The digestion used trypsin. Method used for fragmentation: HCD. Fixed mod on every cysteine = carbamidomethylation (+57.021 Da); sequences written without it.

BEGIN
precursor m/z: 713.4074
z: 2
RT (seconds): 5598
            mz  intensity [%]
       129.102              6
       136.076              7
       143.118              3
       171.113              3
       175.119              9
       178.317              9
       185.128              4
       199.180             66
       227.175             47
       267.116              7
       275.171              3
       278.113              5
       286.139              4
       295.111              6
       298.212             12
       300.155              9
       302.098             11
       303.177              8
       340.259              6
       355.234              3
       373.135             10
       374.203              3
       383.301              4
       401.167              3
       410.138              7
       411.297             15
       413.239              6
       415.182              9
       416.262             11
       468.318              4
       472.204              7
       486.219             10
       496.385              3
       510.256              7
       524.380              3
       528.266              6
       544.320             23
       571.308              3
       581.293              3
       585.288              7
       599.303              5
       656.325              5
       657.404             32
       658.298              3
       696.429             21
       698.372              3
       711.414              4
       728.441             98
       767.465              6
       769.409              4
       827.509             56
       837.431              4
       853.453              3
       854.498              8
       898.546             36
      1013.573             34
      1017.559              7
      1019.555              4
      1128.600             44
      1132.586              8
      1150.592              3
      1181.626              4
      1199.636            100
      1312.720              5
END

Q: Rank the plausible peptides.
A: {"LLADDAVALQLQR": "confident, 99%"}

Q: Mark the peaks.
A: 143.12: int(AV-CO) | 171.11: int(AV) | 175.12: y1 | 185.13: int(LA) | 199.18: a2 | 227.18: b2 | 286.14: int(DAV) | 298.21: b3 | 300.16: int(LAD) | 302.10: int(ADD) | 303.18: y2 | 355.23: int(LQL) | 373.14: int(ADDA) | 401.17: int(DDAV) | 413.24: b4 | 415.18: int(LADD) | 416.26: y3 | 510.26: b5-H2O | 528.27: b5 | 544.32: y4 | 571.31: a6 | 581.29: b6-H2O | 599.30: b6 | 657.40: y5 | 698.37: b7 | 711.41: y6-NH3 | 728.44: y6 | 769.41: b8 | 827.51: y7 | 898.55: y8 | 1013.57: y9 | 1128.60: y10 | 1181.63: y11-H2O | 1199.64: y11 | 1312.72: y12

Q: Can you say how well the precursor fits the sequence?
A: Against the calculated m/z of 713.4066, the error is +1.1 ppm.

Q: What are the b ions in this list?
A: b2, b3, b4, b5, b6, b7 and b8.